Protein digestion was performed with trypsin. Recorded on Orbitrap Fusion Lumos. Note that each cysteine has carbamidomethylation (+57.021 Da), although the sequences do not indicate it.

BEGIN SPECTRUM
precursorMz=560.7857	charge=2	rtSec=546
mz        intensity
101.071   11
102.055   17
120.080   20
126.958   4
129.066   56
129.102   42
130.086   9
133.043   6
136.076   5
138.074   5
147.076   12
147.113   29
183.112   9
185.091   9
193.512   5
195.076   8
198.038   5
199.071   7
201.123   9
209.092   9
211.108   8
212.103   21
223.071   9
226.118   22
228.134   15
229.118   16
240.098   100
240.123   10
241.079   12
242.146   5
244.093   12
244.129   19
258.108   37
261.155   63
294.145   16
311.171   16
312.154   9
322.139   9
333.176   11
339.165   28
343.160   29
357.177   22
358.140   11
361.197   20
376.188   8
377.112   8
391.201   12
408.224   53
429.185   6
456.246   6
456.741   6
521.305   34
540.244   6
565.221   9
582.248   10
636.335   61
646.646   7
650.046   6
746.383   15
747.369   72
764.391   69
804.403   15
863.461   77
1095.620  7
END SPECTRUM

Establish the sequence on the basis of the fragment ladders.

A neutral mass of 1119.557 Da follows from the precursor at m/z 560.7857 with charge 2+.

y series | from C-terminus | start H2O + H+ (19.018):
y1 147.113: +128.095 = K
y2 261.155: +114.042 = N
y3 408.224: +147.069 = F
y4 521.305: +113.081 = L/I
y5 636.335: +115.030 = D
y6 764.391: +128.056 = Q
y7 863.461: +99.070 = V
Interval from the last y ion to the full peptide (MH+): 257.10 = a gap that fits A + W, or C(+57.02) + P, or E + Q (order open)

b series (read from the N-terminus; start 1.007, a proton):
b2 258.108: +257.101 = a gap that fits A + W, or C(+57.02) + P, or E + Q (order open)
b3 357.177: +99.069 = V

So far the sequence reads (257.101 Da)VQDLFNK, with masses in place of the unread parts. Read L as L or I.

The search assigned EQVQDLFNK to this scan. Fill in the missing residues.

The gap of 257.101 is EQ, calculated 257.101.
Calculated mass 1119.556 Da; observed 1119.557 Da.

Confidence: confident, 99%
Peak annotations: 147.113 is y1 +K | 261.155 is y2 +N | 408.224 is y3 +F | 521.305 is y4 +L | 636.335 is y5 +D | 764.391 is y6 +Q | 863.461 is y7 +V | 258.108 is b2 +EQ | 357.177 is b3 +V | 129.102 is y1-H2O | 130.086 is y1-NH3 | 244.129 is y2-NH3 | 391.201 is y3-NH3 | 746.383 is y6-H2O | 747.369 is y6-NH3 | 240.098 is b2-H2O | 241.079 is b2-NH3 | 339.165 is b3-H2O | 582.248 is b5-H2O | 102.055 is a1 | 201.123 is internal DL-CO | 228.134 is internal QV | 229.118 is internal DL | 244.093 is internal QD | 343.160 is internal VQD | 376.188 is internal DLF | 456.246 is internal VQDL | 101.071 is Q immonium | 120.080 is F immonium